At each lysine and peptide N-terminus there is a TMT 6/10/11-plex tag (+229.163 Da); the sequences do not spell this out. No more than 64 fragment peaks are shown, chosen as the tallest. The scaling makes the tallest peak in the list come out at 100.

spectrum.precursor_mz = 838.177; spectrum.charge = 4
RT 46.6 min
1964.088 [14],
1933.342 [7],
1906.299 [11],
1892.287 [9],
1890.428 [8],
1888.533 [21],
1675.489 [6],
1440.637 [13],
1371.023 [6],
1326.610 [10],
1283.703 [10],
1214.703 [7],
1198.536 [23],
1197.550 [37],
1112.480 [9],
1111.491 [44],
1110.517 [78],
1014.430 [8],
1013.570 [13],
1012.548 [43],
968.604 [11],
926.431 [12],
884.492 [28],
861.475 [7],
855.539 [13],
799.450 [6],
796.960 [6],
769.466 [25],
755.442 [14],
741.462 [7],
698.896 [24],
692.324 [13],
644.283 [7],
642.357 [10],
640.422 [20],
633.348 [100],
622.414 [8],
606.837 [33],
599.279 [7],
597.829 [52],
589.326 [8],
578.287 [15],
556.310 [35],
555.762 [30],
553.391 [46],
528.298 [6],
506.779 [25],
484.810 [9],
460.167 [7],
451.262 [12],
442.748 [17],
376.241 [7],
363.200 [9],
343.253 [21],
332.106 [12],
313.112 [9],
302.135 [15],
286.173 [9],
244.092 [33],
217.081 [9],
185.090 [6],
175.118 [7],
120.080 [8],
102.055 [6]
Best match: LPISEDQVTALITEAVNESPSSFNSQTSR (90%)
Modifications: only the fixed ones
Formula: C140[13C]4H234N37[15N]O53
Calculated monoisotopic mass: 3348.6888 Da
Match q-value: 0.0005
Neutral mass: 3348.679 Da
Identified fragments:
102.06 → imm. E
120.08 → imm. F
175.12 → y1
302.14 → internal TEA
332.11 → internal SED
343.25 → b1
363.20 → y3
460.17 → internal SEDQ
553.39 → b3
555.76 → y10++
578.29 → y5
599.28 → y11++
622.41 → b4-H2O
640.42 → b4
692.32 → y6
769.47 → b5
884.49 → b6
926.43 → y8
1012.55 → b7
1110.52 → y10
1197.55 → y11
1283.70 → b10
1440.64 → y13

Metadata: A single TMT-labelled proteomics run of an Erwinia sample, apparently testing acquisition settings (Top10 HCD, isolation width 2, stepped collision energy 45, 60 min gradient). Digestion was done with trypsin. The technique used to fragment the peptides was HCD.